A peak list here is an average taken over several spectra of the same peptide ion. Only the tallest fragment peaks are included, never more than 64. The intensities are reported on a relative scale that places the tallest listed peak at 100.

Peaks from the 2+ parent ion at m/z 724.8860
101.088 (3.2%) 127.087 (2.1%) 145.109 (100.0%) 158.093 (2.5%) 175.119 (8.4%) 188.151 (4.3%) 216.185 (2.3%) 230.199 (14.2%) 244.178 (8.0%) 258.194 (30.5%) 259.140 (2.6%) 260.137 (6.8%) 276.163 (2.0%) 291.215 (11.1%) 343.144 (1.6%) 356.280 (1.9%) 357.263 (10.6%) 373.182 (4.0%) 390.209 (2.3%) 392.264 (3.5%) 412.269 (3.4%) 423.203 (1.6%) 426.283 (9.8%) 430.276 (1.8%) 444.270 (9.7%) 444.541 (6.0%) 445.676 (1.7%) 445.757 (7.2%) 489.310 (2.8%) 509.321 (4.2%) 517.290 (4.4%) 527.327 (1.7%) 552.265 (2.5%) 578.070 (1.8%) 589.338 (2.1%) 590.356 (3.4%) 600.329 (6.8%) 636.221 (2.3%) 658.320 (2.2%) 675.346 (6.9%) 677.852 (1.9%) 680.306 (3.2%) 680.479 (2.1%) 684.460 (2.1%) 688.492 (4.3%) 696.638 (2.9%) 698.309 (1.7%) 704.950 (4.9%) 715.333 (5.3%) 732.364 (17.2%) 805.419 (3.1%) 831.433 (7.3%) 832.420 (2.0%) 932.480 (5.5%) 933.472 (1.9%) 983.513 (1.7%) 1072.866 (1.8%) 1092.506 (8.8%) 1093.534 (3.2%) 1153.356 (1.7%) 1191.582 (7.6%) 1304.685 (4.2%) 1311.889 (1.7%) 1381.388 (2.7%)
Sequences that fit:
1. (+144.10)-IVC(+57.02)TVGPSTNTR: 99%
Modifications: an iTRAQ 4-plex tag on the N-terminus and carbamidomethylation on C3 | Calculated monoisotopic mass: 1447.7575 Da | Intensity explained: 62% | Backbone bonds with an ion: 9 of 11 | Taxon: Arabidopsis thaliana | Residues the ladder does not order: P7-T9
Peak annotations: 175.119 = y1, 276.163 = y2, 390.209 = y3, 675.346 = y6, 732.364 = y7, 831.433 = y8, 932.480 = y9, 1092.506 = y10, 1191.582 = y11, 258.194 = b1, 357.263 = b2, 517.290 = b3, 158.093 = y1-NH3, 259.140 = y2-NH3, 373.182 = y3-NH3, 658.320 = y6-NH3, 715.333 = y7-NH3, 600.329 = b4-H2O, 230.199 = a1, 145.109 = tag ion, 933.472 = y9 M+1

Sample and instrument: This one is from Arabidopsis thaliana. Fragmentation was carried out by HCD.